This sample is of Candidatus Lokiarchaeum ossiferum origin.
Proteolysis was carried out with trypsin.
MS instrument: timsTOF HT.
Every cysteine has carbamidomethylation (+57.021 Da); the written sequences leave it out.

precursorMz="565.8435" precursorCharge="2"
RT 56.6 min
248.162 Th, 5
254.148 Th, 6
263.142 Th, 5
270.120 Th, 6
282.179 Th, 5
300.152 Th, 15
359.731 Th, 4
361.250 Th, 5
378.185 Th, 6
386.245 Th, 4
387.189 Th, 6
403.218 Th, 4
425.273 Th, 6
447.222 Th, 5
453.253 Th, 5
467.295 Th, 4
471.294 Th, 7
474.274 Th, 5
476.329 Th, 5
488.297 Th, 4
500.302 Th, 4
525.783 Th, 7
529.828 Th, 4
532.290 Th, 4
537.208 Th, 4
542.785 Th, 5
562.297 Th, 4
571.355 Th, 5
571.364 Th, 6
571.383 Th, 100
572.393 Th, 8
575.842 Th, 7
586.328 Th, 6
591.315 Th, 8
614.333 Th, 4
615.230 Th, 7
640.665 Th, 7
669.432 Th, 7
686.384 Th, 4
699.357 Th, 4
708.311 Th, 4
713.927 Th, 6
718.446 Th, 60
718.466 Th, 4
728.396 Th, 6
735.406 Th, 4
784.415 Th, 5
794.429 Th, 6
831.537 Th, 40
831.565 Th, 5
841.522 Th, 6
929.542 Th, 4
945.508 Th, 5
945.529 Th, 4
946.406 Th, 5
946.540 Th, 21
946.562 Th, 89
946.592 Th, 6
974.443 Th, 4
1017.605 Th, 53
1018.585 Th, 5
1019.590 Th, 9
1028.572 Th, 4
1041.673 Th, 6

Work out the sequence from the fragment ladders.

Neutral mass 1129.672 Da (precursor m/z 565.8435, 2+).

y ladder as read from the C-terminus, with water plus a proton (19.018) as the base:
y2 248.162: +229.144 = maybe K + T; order not shown
y3 361.250: +113.088 = L/I
y5 571.383: +210.133 = maybe L/I + P; order not shown
y6 718.446: +147.063 = F
y7 831.537: +113.091 = L/I
y8 946.562: +115.025 = D
y9 1017.605: +71.043 = A
Going from the last y ion to the whole peptide (MH+): 113.07 = L/I

Result: LADLF{210.133}L{229.144}, incomplete where a mass is shown. Read L as L or I.

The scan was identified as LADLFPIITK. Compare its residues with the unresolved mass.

210.133 Da is PI, whose residues add up to 210.137.
229.144 Da is TK, whose residues add up to 229.143.
Whole peptide: calculated 1129.675 Da, measured 1129.672.

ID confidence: confident, 99%
Fragment assignments:
y5+: 571.383
y8+: 946.562
y6+: 718.446
y9+: 1017.605
y7+: 831.537
b3+: 300.152
y3+: 361.250
y2+: 248.162
y9-H2O++: 500.302
y8-NH3+: 929.542
y6++: 359.731